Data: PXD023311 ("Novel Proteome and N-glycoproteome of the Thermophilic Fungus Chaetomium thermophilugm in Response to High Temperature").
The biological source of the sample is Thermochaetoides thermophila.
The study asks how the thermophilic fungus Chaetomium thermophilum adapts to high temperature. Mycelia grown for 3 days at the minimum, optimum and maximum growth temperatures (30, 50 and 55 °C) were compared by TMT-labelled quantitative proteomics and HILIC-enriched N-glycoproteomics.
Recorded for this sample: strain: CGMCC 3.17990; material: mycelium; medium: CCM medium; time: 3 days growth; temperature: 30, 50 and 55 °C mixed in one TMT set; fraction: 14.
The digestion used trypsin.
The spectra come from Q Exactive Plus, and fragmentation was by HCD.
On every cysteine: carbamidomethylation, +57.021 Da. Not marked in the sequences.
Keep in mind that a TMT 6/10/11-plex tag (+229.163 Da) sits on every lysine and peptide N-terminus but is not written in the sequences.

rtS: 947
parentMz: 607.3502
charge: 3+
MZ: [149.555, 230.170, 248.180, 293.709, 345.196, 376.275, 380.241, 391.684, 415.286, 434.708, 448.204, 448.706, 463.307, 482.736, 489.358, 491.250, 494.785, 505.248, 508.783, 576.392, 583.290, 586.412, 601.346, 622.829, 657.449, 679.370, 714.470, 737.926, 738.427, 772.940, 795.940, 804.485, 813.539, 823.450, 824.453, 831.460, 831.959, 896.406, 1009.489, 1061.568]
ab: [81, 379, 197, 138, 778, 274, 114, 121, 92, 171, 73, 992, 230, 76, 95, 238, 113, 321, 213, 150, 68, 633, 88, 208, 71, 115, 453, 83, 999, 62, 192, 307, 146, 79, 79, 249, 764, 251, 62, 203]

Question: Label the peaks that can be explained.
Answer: 376.28 [y1 +K]; 463.31 [y2 +S]; 576.39 [y3 +I]; 804.49 [y5 +PM]; 1061.57 [y7 +PC]; 738.43 [y9²⁺ +GK]; 345.20 [b1 +N[+0.9840]]; 380.24 [b3²⁺ +GK]; 508.78 [b5²⁺ +PC]; 622.83 [b7²⁺ +PM]; 679.37 [b8²⁺ +I]; 601.35 [p-H2O³⁺]; 230.17 [tag ion]

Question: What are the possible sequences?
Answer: N[+0.9840]GKPCPMISK
P(correct): 0.99
Lower-ranked matches: none

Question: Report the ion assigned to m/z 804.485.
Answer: m/z 804.485 is due to y5, that is, the last 5 residues (PMISK), charge 1+.

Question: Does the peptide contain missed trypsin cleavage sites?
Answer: No site was missed.